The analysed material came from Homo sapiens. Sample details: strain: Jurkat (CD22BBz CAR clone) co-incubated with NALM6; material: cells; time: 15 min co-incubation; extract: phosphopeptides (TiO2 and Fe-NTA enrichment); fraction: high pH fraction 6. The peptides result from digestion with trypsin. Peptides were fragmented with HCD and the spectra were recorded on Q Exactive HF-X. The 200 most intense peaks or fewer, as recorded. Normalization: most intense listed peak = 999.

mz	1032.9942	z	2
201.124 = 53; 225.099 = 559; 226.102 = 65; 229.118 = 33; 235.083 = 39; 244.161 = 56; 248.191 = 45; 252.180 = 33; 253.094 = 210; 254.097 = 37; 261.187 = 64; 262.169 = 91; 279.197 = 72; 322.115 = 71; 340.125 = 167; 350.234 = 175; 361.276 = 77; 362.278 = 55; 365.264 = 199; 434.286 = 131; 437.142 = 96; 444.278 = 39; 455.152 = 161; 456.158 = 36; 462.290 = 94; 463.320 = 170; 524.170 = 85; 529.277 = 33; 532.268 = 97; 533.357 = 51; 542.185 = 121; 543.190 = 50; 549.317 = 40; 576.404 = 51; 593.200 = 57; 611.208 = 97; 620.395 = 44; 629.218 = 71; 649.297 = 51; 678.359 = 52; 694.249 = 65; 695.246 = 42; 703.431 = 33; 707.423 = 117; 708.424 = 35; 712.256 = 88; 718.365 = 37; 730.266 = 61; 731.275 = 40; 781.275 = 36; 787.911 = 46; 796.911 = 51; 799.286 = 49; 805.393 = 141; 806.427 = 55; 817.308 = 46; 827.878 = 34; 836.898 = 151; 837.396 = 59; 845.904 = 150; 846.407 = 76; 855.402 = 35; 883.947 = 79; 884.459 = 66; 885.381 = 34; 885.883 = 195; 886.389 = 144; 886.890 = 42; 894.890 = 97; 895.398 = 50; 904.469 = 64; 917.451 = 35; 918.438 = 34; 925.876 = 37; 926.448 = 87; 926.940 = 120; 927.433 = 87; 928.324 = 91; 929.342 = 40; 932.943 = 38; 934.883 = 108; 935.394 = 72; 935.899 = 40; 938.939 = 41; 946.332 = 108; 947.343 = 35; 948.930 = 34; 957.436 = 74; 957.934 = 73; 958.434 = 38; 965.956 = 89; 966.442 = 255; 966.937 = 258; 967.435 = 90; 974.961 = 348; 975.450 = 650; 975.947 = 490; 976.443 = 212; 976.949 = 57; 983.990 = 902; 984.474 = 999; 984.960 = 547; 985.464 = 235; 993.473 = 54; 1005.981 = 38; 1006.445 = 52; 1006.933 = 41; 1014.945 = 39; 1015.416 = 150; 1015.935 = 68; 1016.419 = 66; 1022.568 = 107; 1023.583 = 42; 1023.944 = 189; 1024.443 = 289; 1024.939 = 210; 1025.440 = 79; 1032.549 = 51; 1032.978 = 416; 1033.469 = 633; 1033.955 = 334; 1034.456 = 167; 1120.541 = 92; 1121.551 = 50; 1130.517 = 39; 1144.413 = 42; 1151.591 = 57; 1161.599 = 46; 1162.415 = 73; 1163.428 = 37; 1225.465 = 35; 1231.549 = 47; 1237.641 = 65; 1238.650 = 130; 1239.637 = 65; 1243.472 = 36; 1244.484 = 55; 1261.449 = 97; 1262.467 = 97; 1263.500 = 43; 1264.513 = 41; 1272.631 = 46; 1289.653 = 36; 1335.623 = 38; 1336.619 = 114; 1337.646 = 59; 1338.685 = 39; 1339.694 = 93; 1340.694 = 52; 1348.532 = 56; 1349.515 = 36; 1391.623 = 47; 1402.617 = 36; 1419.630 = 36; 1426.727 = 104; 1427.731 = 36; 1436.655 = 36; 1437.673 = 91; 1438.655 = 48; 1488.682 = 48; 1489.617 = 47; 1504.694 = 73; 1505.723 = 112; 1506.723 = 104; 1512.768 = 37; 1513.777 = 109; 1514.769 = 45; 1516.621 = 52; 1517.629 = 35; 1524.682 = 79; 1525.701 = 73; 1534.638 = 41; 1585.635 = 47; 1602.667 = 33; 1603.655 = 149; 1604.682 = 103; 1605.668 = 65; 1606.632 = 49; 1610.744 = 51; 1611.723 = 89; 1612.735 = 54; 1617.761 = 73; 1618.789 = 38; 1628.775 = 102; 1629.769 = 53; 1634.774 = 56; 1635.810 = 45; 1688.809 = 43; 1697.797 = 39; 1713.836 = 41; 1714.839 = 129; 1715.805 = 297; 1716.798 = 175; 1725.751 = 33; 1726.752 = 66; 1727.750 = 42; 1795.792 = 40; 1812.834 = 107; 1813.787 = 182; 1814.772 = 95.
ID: SLK(+4.03)ESEQES(+79.97)EEEILAQK(+4.03)
Estimated confidence: 95%
Other candidates: n/a
Elemental formula: C82H130[2H]8N21O38P; Calculated monoisotopic mass: 2063.9751 Da; Precursor mass error: -0.6 ppm; Share of listed intensity explained: 9%; Bonds covered: 9 of 16; Species: Homo sapiens; Residues whose order the peaks leave open: S1-L2, K3-E4, E8-E12, Q16-K17
Marked peaks: 279.197 is y2; 350.234 is y3; 463.320 is y4; 576.404 is y5; 932.943 is y15++; 201.124 is b2; 462.290 is b4; 549.317 is b5; 678.359 is b6; 806.427 is b7; 1602.667 is b13; 261.187 is y2-H2O; 262.169 is y2-NH3; 1161.599 is y10-H3PO4; 1289.653 is y11-H3PO4; 1505.723 is y13-H3PO4; 1634.774 is y14-H3PO4; 883.947 is y15-H3PO4++; 444.278 is b4-H2O; 917.451 is b8-H2O; 918.438 is b8-NH3; 1391.623 is b12-H3PO4; 1504.694 is b13-H3PO4; 1688.809 is b15-H3PO4; 885.381 is b15-NH3++; 948.930 is b16-H2O++; 1506.723 is y13-H3PO4 13C